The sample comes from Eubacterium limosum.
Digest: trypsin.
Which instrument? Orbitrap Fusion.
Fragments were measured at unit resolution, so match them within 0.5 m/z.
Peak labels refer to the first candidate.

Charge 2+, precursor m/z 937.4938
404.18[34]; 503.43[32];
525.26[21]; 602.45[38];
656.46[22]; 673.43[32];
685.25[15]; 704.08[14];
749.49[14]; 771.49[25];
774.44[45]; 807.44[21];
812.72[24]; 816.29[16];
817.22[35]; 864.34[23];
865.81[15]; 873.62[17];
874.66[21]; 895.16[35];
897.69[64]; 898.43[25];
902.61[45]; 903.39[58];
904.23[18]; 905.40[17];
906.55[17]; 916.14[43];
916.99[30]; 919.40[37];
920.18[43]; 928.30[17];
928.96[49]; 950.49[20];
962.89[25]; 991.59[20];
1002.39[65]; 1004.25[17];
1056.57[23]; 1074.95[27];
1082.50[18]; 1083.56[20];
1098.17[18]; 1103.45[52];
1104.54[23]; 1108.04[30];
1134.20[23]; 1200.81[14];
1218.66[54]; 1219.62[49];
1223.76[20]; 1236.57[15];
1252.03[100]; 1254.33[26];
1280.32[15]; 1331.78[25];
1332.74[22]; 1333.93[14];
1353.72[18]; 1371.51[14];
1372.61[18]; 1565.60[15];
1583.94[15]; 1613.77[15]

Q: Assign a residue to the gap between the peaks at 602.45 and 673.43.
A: Spacing 70.98 -> alanine (A), residue mass 71.04.

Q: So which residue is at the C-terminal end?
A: Lysine (K).

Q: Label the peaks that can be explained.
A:
mz,ion
404.18,y4
503.43,y5
525.26,b5-H2O
602.45,y6
656.46,b6 or y7-NH3
673.43,y7
771.49,b7
774.44,y8
873.62,y9
928.30,precursor-H2O(2+)
1002.39,y10
1082.50,b10-H2O
1083.56,b10-NH3
1103.45,y11
1104.54,y11+i
1218.66,y12
1219.62,y12+i
1331.78,y13
1332.74,y13+i
1353.72,b13-H2O
1371.51,b13
1583.94,b15
1613.77,y16-H2O

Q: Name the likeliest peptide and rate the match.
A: ELANDLDTEVTAVVLGSK (0.99)